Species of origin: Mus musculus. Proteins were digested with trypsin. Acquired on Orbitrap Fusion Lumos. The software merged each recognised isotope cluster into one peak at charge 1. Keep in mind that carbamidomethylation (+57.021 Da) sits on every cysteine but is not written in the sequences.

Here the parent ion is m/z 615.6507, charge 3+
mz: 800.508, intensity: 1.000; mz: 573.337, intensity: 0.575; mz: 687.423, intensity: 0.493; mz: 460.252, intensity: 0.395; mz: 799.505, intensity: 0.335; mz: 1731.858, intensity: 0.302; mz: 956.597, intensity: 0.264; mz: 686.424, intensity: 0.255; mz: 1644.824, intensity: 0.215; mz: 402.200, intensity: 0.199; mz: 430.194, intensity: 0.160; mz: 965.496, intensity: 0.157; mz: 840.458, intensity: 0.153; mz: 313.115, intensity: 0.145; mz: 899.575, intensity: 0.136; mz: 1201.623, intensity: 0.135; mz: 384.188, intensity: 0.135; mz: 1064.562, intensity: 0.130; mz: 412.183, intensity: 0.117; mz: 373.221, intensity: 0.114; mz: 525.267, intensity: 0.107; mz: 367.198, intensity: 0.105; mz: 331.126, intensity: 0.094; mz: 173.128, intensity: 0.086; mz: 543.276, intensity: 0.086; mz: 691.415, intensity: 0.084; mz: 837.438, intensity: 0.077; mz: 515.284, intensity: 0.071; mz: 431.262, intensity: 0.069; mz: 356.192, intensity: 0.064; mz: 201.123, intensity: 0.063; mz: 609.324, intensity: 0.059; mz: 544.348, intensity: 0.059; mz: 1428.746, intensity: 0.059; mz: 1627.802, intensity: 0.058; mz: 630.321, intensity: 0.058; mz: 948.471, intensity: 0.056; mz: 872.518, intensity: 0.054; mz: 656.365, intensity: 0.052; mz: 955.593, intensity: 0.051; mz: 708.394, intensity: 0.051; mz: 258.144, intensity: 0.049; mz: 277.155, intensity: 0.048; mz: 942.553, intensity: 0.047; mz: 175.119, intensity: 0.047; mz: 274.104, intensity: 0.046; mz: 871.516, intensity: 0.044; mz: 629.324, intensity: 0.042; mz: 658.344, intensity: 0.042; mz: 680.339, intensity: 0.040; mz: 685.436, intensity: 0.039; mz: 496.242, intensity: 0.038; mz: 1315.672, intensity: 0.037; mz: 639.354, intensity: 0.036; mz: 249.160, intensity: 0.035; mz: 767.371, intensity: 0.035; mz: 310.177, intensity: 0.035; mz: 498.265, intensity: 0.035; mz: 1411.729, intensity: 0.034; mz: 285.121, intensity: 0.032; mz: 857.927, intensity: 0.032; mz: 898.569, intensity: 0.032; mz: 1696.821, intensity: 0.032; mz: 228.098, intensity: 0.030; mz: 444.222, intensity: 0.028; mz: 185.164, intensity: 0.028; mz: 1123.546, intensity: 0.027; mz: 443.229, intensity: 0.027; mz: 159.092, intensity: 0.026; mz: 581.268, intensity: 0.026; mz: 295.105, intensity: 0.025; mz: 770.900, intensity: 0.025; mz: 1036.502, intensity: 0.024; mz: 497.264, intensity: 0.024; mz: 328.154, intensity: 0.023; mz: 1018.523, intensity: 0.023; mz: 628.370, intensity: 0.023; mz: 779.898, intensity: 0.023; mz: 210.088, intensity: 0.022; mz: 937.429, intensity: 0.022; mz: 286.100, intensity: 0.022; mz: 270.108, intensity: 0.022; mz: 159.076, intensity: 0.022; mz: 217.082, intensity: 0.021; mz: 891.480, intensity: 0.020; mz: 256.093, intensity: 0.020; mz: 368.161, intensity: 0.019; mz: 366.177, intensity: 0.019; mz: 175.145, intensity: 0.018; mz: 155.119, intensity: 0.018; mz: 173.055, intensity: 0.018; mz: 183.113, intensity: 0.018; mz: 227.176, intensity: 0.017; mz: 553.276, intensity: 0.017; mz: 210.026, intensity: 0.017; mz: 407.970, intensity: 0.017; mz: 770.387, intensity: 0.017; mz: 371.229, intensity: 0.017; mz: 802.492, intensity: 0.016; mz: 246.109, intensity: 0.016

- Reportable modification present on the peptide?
  None.

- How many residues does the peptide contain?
  Peptide length = 16 residues.

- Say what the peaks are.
  a2: 173.128
b2-H2O: 183.113
b2: 201.123
y2: 310.177
y3: 367.198
y4: 496.242
y5: 609.324
y11^2: 658.344
y6: 708.394
y13-H2O^2: 770.387
y7: 837.438
y15-NH3^2: 857.927
y8-NH3: 948.471
y8: 965.496
y9: 1064.562
y10: 1201.623
y11: 1315.672
y12-NH3: 1411.729
y12: 1428.746
y14-NH3: 1627.802
y14: 1644.824
y15: 1731.858

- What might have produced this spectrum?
  1. LSSELNHVQEVLEGYK (prob. 99%)

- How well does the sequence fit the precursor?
  Error -0.7 ppm vs. calculated m/z 615.6511.

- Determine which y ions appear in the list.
  y2, y3, y4, y5, y6, y7, y8, y9, y10, y11, y12, y14 and y15.

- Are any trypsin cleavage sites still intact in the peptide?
  Zero missed sites.